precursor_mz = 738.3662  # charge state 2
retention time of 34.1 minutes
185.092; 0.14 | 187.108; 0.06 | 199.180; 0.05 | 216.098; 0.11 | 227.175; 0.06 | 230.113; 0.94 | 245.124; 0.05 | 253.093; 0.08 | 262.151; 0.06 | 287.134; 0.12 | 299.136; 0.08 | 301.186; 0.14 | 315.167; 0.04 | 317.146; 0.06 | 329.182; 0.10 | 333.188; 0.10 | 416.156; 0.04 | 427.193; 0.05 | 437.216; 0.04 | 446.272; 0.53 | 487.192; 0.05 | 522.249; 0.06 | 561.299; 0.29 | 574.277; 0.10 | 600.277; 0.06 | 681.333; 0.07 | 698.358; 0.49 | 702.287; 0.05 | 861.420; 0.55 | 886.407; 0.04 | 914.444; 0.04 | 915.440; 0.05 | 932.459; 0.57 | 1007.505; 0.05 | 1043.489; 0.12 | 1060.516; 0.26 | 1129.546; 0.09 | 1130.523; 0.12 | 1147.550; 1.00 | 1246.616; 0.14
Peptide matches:
1) TGAVSQAYHDLASR 0.99
Modified residues: none
Elemental formula: C62H98N20O22
Calculated mass: 1474.7165 Da
Error: +0.9 ppm
Matched intensity: 91%
Cleavages seen: 10 of 13
Observed mass: 1474.718 Da
Annotated peaks: 262.151 = y2, 333.188 = y3, 446.272 = y4, 561.299 = y5, 698.358 = y6, 861.420 = y7, 932.459 = y8, 1060.516 = y9, 1147.550 = y10, 574.277 = y10 2+, 1246.616 = y11, 230.113 = b3, 329.182 = b4, 915.440 = b9, 245.124 = y2-NH3, 681.333 = y6-NH3, 914.444 = y8-H2O, 1043.489 = y9-NH3, 522.249 = y9-NH3 2+, 1129.546 = y10-H2O, 1130.523 = y10-NH3, 301.186 = a4, 187.108 = int(VS), 216.098 = int(SQ), 253.093 = int(HD), 287.134 = int(SQA), 315.167 = int(VSQ), 416.156 = int(YHD), 437.216 = int(HDLA), 487.192 = int(AYHD)

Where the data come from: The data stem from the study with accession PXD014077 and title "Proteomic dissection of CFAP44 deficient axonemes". Organism of origin: Leishmania mexicana MHOM/GT/2001/U1103. The sample: strain: MHOM/GT/2001/U1103 Cas9 T7; material: flagellar skeletons (axonemes) of promastigotes; genotype: parental (Cas9 T7); extract: detergent- and salt-insoluble flagellar skeleton fraction. Cleaved with trypsin. How were the spectra acquired? On Q Exactive, using HCD.